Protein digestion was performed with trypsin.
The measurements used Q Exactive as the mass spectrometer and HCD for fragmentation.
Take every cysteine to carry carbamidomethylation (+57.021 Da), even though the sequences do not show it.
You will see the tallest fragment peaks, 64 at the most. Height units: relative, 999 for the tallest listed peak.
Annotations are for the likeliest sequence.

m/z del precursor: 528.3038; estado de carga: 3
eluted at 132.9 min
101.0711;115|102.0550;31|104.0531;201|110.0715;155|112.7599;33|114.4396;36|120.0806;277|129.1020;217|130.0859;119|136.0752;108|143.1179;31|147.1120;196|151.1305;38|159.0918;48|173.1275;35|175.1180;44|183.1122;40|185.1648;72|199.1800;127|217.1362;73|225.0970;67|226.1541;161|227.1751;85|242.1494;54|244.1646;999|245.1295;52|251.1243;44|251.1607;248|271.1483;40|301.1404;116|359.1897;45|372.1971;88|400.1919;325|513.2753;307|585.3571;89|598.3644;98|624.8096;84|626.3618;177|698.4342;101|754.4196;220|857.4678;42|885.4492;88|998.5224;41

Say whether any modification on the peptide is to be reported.
No modification to report.

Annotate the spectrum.
y1 +K (147.11) | y2 +P (244.16) | y3 +D (359.19) | y5 +LL (585.36) | y6 +L (698.43) | b2 +RN (271.15) | b3 +E (400.19) | b4 +I (513.28) | b5 +L (626.36) | b6 +Q (754.42) | b7 +M (885.45) | y1-H2O (129.10) | y1-NH3 (130.09) | y2-H2O (226.15) | a3 (372.20) | a5 (598.36) | internal-IL-CO (199.18) | internal-ML-CO (217.14) | internal-IL (227.18) | internal-LQ (242.15) | internal-ML (245.13) | Q immonium (101.07) | E immonium (102.06) | M immonium (104.05)

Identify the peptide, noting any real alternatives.
1. RNEILQMLLLDPK (prob. 0.99)

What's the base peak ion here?
m/z: 244.1646 | Ion: y2 | Description: the last 2 residues (PK), charge 1+